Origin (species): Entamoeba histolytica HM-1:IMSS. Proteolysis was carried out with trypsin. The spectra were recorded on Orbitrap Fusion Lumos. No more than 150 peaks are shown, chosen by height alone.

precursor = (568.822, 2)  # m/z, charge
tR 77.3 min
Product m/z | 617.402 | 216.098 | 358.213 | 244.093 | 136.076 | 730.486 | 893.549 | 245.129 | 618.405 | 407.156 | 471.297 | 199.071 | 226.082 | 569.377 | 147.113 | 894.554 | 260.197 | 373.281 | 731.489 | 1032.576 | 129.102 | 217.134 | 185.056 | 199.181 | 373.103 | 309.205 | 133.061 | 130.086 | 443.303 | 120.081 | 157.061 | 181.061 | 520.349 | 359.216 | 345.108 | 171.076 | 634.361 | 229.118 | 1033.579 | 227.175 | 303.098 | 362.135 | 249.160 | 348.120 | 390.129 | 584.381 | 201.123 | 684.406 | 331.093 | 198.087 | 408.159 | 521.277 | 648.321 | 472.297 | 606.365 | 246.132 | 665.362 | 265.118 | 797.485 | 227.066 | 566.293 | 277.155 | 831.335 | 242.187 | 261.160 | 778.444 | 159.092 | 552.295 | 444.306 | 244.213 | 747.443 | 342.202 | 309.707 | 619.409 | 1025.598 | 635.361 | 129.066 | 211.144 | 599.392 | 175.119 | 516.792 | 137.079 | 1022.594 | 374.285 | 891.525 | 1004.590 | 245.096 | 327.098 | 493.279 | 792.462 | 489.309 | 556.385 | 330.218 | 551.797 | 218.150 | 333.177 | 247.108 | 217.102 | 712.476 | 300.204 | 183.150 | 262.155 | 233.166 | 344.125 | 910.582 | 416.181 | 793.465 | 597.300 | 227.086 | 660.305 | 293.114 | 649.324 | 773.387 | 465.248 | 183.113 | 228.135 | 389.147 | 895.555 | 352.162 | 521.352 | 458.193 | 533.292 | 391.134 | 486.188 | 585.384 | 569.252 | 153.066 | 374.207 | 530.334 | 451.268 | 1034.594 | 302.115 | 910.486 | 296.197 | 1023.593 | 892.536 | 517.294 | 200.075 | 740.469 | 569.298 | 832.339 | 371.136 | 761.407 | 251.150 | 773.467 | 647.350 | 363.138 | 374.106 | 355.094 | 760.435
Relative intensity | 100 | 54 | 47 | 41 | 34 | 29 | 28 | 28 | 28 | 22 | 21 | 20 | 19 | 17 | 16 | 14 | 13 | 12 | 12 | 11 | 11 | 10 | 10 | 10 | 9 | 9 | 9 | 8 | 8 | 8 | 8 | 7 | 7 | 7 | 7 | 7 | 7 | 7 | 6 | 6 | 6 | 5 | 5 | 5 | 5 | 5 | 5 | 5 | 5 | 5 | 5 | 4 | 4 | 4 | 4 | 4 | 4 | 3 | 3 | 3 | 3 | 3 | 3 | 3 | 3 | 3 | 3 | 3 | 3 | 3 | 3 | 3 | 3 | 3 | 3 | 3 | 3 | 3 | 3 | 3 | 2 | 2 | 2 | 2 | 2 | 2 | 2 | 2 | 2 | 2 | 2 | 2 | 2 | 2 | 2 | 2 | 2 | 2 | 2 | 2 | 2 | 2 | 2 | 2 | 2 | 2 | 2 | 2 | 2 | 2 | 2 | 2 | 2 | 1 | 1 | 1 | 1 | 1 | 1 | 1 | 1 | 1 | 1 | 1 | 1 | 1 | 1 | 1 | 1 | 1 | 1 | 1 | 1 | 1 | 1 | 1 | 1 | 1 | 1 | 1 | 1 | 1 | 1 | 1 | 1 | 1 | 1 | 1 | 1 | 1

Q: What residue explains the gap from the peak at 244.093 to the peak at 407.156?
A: A residue mass of 163.063, that of tyrosine (Y), matches the observed gap of 163.063.

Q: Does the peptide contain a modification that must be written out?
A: No modifications to list.

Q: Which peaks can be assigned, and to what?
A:
120.081  immonium F
129.102  y1-H2O
130.086  y1-NH3
136.076  immonium Y
137.079  immonium Y isotope
147.113  y1
183.150  LP-CO internal
199.181  LL-CO internal
211.144  LP internal
216.098  a2
217.102  a2 isotope
217.134  PF-CO internal
226.082  b2-H2O
227.066  b2-NH3
227.086  b2-H2O isotope
227.175  LL internal
233.166  FL-CO internal
242.187  y2-H2O
244.093  b2
245.096  b2 isotope
245.129  PF internal
246.132  PF internal isotope
249.160  YL-CO internal
260.197  y2
261.160  FL internal
265.118  EY-CO internal
277.155  YL internal
293.114  EY internal
309.205  y5++
309.707  y5++ isotope
358.213  LPF internal
359.216  LPF internal isotope
373.281  y3
374.207  YLP internal
374.285  y3 isotope
389.147  b3-H2O
390.129  b3-NH3
391.134  b3-NH3 isotope
407.156  b3
408.159  b3 isotope
471.297  LPFL internal
472.297  LPFL internal isotope
520.349  y4
521.277  YLPF internal
521.352  y4 isotope
617.402  y5
618.405  y5 isotope
619.409  y5 2nd isotope
730.486  y6
731.489  y6 isotope
893.549  y7
894.554  y7 isotope
895.555  y7 2nd isotope
1004.590  y8-H2O
1022.594  y8
1023.593  y8 isotope

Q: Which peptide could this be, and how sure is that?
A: NEYLPFLLK, high

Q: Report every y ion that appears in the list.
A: y1, y2, y3, y4, y5, y6, y7 and y8.

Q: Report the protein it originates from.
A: Autophagy protein 5 (EHI_022880, C4LUK1), residues 45 to 53.

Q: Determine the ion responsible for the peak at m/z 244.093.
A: Identity of m/z 244.093: b2 - the first 2 residues (NE), charge 1+.